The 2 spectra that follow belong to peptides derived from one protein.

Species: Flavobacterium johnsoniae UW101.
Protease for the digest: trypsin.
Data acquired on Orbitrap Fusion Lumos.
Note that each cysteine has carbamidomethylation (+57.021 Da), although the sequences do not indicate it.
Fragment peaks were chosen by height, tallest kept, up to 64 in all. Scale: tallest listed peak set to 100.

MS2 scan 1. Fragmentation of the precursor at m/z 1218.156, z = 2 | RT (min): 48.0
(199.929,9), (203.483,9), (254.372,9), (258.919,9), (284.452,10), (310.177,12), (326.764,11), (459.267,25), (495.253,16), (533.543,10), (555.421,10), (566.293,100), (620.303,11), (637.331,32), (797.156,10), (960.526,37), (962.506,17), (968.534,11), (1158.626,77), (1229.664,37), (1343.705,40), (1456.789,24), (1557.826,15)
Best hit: [Gln->pyro-Glu]-QVVANAALQTLNAPTPQYIGNIR (confidence 99%)
Interpreted peaks:
(199.929,9) = ?, (203.483,9) = ?, (254.372,9) = ?, (258.919,9) = ?, (284.452,10) = ?, (310.177,12) = b3, (326.764,11) = ?, (459.267,25) = y4, (495.253,16) = b5, (533.543,10) = ?, (555.421,10) = ?, (566.293,100) = b6, (620.303,11) = b7-NH3, (637.331,32) = b7, (797.156,10) = ?, (960.526,37) = y8, (962.506,17) = ?, (968.534,11) = ?, (1158.626,77) = y10, (1229.664,37) = y11, (1343.705,40) = y12, (1456.789,24) = y13, (1557.826,15) = y14

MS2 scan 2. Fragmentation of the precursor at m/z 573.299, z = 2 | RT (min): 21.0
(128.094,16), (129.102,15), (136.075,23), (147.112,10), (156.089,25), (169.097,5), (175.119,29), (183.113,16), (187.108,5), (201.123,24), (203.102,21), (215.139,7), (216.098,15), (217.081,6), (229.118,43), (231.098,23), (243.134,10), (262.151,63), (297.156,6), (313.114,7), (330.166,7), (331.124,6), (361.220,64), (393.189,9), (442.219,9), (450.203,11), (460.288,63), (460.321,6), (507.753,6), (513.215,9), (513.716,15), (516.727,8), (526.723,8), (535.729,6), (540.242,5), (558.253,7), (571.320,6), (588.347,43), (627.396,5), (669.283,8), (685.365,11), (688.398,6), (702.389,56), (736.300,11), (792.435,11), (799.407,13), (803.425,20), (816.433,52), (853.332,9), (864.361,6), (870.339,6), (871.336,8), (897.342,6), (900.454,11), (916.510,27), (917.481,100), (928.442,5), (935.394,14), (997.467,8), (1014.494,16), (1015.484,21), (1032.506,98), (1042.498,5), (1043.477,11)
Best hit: IDTNNQVVSR (confidence 99%)
Interpreted peaks:
(128.094,16) = ?, (129.102,15) = ?, (136.075,23) = ?, (147.112,10) = ?, (156.089,25) = ?, (169.097,5) = internal VS-H2O, (175.119,29) = y1, (183.113,16) = ?, (187.108,5) = internal VS, (201.123,24) = a2, (203.102,21) = ?, (215.139,7) = ?, (216.098,15) = internal TN, (217.081,6) = internal DT, (229.118,43) = b2, (231.098,23) = ?, (243.134,10) = ?, (262.151,63) = y2, (297.156,6) = ?, (313.114,7) = internal DTN-H2O, (330.166,7) = b3, (331.124,6) = internal DTN, (361.220,64) = y3, (393.189,9) = ?, (442.219,9) = ?, (450.203,11) = ?, (460.288,63) = y4, (460.321,6) = ?, (507.753,6) = y9-H2O²⁺, (513.215,9) = ?, (513.716,15) = ?, (516.727,8) = ?, (526.723,8) = ?, (535.729,6) = ?, (540.242,5) = b5-H2O, (558.253,7) = b5, (571.320,6) = y5-NH3, (588.347,43) = y5, (627.396,5) = ?, (669.283,8) = b6-NH3, (685.365,11) = y6-NH3, (688.398,6) = ?, (702.389,56) = y6, (736.300,11) = ?, (792.435,11) = ?, (799.407,13) = y7-NH3, (803.425,20) = ?, (816.433,52) = y7, (853.332,9) = ?, (864.361,6) = ?, (870.339,6) = ?, (871.336,8) = ?, (897.342,6) = ?, (900.454,11) = y8-NH3, (916.510,27) = ?, (917.481,100) = y8, (928.442,5) = ?, (935.394,14) = ?, (997.467,8) = ?, (1014.494,16) = y9-H2O, (1015.484,21) = y9-NH3, (1032.506,98) = y9, (1042.498,5) = ?, (1043.477,11) = ?

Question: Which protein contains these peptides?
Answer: Carbohydrate binding module family 6 protein (Fjoh_3324, A5FEN6).

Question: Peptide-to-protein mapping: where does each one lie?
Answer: IDTNNQVVSR (126-135), QVVANAALQTLNAPTPQYIGNIR (595-617).

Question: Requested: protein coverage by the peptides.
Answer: Together they cover 33 out of 972 residues (3%).